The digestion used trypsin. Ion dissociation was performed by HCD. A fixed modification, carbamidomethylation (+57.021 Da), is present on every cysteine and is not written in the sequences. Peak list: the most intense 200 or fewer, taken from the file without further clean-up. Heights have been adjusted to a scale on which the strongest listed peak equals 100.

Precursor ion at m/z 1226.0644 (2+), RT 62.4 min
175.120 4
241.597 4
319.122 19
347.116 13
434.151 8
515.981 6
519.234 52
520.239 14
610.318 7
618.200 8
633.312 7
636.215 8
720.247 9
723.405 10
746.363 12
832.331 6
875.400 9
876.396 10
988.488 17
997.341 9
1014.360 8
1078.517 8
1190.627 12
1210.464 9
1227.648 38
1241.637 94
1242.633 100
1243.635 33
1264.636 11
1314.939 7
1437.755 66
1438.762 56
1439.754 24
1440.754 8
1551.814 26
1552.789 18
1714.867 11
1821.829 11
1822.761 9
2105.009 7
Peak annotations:
- y1 +R, 175.120
- y4 +PSC, 519.234
- y6 +NI, 746.363
- y7 +E, 875.400
- y8 +I, 988.488
- y11 +PGV, 1241.637
- y13 +PV, 1437.755
- y14 +N, 1551.814
- y15 +Y, 1714.867
- y19, 2105.009
- b2 +CW, 347.116
- b3 +S, 434.151
- b5 +SD, 636.215
- b8 +TYN, 1014.360
- b10 +PV, 1210.464
- b5-H2O, 618.200
- b8-NH3, 997.341
- a2, 319.122
- int(PGVIEN), 610.318
- y4 isotope, 520.239
- y11 isotope, 1242.633
- y11 2nd isotope, 1243.635
- y13 isotope, 1438.762
- y13 2nd isotope, 1439.754
- y13 3rd isotope, 1440.754
Peptide: CWSSDTYNPVPGVIENIPSCR - 99%
Mods: only the fixed ones
Molecular formula: C105H159N29O35S2
Intensity explained: 79%
Order taken from the database: C1-W2, S4-D5, P9-V10, P11-V13, N16-I17, P18-C20